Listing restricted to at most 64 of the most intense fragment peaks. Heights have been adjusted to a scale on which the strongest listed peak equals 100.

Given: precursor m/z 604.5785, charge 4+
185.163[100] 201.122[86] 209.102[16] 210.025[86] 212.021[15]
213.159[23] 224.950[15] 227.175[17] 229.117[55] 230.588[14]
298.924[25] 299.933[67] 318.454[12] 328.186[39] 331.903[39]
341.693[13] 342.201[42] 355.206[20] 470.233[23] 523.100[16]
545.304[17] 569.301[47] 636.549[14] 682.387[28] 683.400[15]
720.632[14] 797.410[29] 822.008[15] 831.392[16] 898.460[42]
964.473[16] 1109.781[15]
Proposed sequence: not identified

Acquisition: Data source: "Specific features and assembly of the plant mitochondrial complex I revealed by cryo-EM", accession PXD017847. The sample analysed here came from Brassica oleracea var. botrytis. Structural study of plant mitochondrial complex I from cauliflower by cryo-electron microscopy, including the carbonic anhydrase domain and an assembly intermediate bound to GLDH. Shotgun proteomics of the purified complex I fraction was used to confirm its protein composition; a single run was deposited. Which instrument? Q Exactive.